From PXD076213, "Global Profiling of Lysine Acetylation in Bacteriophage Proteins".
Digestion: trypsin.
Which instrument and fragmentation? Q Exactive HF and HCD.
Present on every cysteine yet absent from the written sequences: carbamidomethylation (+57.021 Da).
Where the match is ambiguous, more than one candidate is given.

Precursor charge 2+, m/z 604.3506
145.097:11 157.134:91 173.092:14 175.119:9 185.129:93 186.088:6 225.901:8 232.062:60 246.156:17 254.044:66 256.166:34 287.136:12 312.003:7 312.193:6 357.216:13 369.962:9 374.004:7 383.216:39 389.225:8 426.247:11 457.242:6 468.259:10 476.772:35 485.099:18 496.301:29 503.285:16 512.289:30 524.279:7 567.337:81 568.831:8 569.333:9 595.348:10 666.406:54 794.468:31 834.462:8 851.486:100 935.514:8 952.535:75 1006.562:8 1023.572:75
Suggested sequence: ALATGQVAIHAR, 99%
PTMs: none; Precursor error: +2.8 ppm; Intensity explained: 83%; Cleavages seen: 11 of 11; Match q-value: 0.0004; Residues the ladder does not order: none
Assignments:
145.097 11 AT-CO internal
157.134 91 a2+
173.092 14 AT internal
175.119 9 y1+
185.129 93 b2+
186.088 6 GQ internal
225.901 8 ?
232.062 60 ?
246.156 17 y2+
254.044 66 ?
256.166 34 b3+
287.136 12 TGQ internal
312.003 7 ?
312.193 6 ?
357.216 13 b4+
369.962 9 ?
374.004 7 ?
383.216 39 y3+
389.225 8 y7-NH3++
426.247 11 y8++
457.242 6 ?
468.259 10 y9-NH3++
476.772 35 y9++
485.099 18 ?
496.301 29 y4+
503.285 16 y10-H2O++
512.289 30 y10++
524.279 7 b6-H2O+
567.337 81 y5+
568.831 8 y11++
569.333 9 y11++ iso1
595.348 10 precursor-H2O++
666.406 54 y6+
794.468 31 y7+
834.462 8 y8-NH3+
851.486 100 y8+
935.514 8 y9-NH3+
952.535 75 y9+
1006.562 8 ?
1023.572 75 y10+